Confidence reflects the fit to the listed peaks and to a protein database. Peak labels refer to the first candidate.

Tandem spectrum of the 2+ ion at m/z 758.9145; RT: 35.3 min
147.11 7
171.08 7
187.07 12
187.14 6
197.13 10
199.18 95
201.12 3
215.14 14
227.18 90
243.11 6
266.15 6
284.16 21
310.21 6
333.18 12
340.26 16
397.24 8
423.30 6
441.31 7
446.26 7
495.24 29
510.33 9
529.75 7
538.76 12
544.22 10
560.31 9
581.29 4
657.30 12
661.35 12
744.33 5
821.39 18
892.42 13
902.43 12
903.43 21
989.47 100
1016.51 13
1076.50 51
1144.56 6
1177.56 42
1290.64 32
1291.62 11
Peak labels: 989.47 is y9 | 199.18 is a2 | 227.18 is b2 | 1076.50 is y10 | 1177.56 is y11 | 1290.64 is y12 | 495.24 is y9^2 | 821.39 is y7 | 340.26 is b3 | 215.14 is internal LT | 892.42 is y8 | 661.35 is y6 | 333.18 is y3 | 187.07 is internal GE | 538.76 is y10^2 | 657.30 is internal PAC(+57.02)TNI | 197.13 is internal LT-H2O | 544.22 is internal PAC(+57.02)TN | 560.31 is y5 | 510.33 is b5-H2O | 446.26 is y4 | 441.31 is b4 | 529.75 is y10-H2O^2 | 147.11 is y1 | 187.14 is internal LT-CO | 423.30 is b4-H2O
Call: LILTSPAC(+57.02)TNIGEK
Assignment confidence: fairly confident, 90%
Mods: carbamidomethylation on C8 | Elemental formula: C65H113N17O22S | Monoisotopic mass: 1515.7967 Da | Explained intensity: 83% | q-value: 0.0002 | From protein: Eukaryotic translation initiation factor 2 subunit gamma (BJF96_g4736, A0A2J8CYL5) | Taxon: Verticillium dahliae | Measured neutral mass: 1515.814 Da | Residues the ladder does not order: G12-E13

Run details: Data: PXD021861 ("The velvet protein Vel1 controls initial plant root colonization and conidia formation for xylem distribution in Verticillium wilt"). The sample is from Verticillium dahliae JR2. The study characterises the four velvet proteins of the plant-pathogenic fungus Verticillium dahliae (Vel1, Vel2, Vel3, Vos1) in development, secondary metabolism and tomato infection. For the proteomics part, GFP-tagged velvet proteins were affinity-purified from vegetative mycelium with GFP-Trap beads and compared with free GFP and wild-type controls to find interaction partners. Experimental condition: strain: JR2; material: vegetative mycelium; medium: potato dextrose medium; time: 72 h growth; extract: GFP-Trap affinity pull-down eluate. The proteins had been digested by trypsin. Fragment spectra were generated by HCD and measured on Q Exactive HF.